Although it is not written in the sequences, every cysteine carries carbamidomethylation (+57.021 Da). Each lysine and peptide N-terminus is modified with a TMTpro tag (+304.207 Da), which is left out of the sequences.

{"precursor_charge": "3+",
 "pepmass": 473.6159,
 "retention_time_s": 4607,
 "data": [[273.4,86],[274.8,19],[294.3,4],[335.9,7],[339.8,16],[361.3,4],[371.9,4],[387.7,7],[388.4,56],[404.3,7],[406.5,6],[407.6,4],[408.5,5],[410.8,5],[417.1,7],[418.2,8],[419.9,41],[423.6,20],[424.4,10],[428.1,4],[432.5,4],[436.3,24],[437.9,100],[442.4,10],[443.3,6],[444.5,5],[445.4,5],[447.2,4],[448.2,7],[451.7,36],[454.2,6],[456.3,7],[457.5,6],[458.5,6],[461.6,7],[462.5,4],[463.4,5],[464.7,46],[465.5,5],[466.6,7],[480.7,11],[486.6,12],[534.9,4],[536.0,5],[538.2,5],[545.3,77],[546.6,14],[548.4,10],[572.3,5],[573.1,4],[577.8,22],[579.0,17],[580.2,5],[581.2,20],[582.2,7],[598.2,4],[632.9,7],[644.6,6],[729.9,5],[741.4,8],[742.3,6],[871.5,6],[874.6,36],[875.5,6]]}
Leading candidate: IYPPVPSVSR
P(correct): 99%
Mods: only the fixed ones
Chemical formula: C60[13C]7H108N14[15N]2O17
Matched intensity: 52%
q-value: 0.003
Measured neutral mass: 1417.826 Da
Labelled peaks: 361.3 = y3+ | 448.2 = y4+ | 545.3 = y5+ | 273.4 = y5++ | 741.4 = y7+ | 419.9 = y8++ | 418.2 = b1+ | 581.2 = b2+ | 339.8 = b3++ | 388.4 = b4++ | 874.6 = b5+ | 437.9 = b5++ | 486.6 = b6++ | 582.2 = b2+ iso1 | 875.5 = b5+ iso1

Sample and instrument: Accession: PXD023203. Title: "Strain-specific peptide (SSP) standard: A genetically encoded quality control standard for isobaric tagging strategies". This one is from Mus musculus. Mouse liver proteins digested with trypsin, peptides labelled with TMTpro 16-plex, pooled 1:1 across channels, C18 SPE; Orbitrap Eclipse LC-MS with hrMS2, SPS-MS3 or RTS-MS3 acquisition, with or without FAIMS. Sample details: material: liver; mixed channels: liver from 8 mouse strains (129S1/SvImJ, A/J, C57BL/6J, CAST/EiJ, NOD/ShiLtJ, NZO/HlLtJ, PWK/PhJ, WSB/EiJ). The enzyme used for digestion was trypsin. Spectra were recorded on Orbitrap Eclipse using CID fragmentation. Low-resolution MS/MS; allow 0.5 m/z on fragment masses.